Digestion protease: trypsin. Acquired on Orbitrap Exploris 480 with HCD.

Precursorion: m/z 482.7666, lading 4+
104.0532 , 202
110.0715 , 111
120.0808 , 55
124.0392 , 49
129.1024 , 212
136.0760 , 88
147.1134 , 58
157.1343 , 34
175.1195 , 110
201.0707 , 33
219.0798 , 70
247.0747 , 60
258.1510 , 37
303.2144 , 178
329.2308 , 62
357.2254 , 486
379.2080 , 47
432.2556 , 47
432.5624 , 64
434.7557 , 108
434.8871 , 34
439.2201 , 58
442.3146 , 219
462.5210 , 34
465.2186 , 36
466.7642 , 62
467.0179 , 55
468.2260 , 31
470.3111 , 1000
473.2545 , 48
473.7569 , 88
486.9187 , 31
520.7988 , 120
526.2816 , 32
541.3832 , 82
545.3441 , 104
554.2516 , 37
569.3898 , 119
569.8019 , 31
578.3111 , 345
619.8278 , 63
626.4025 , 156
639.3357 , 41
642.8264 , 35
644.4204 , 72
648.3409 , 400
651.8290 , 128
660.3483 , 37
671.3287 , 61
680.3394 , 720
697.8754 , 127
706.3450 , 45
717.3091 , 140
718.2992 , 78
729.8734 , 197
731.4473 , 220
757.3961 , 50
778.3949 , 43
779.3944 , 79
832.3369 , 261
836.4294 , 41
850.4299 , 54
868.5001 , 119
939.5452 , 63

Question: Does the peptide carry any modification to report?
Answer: Yes; oxidation on M7.

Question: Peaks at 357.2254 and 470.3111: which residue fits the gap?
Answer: It works out to 113.0857, which fits leucine or isoleucine (L/I) (residue mass 113.0841).

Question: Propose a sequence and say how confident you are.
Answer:
1. RTVIVGM[Oxidation]DTAHSVLEKR	0.99

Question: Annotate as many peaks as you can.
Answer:
470.3111  b_4
680.3394  y_12^2
357.2254  b_3
648.3409  y_12-CH4SO^2
578.3111  y_10^2
731.4473  y_6
442.3146  a_4
104.0532  M immonium
729.8734  y_13^2
303.2144  y_2
626.4025  b_6
651.8290  y_11^2
697.8754  y_13-CH4SO^2
520.7988  y_9^2
868.5001  y_7
110.0715  H immonium
175.1195  y_1
434.7557  y_7^2
545.3441  y_4
644.4204  y_5
619.8278  y_11-CH4SO^2
939.5452  y_8
329.2308  a_3
466.7642  precursor-CH4SO^4
671.3287  y_12-H2O^2
467.0179  precursor-CH4SO^4+i
432.2556  y_3
642.8264  b_12^2
434.8871  y_11^3
569.8019  y_10-NH3^2
486.9187  y_13^3
Probably co-isolated: MDYDYEK, 2+, precursor 482.19. Ions: y_1 147.1134, b_2 247.0747, y_3 439.2201, y_4 554.2516, y_5 717.3091, y_6 832.3369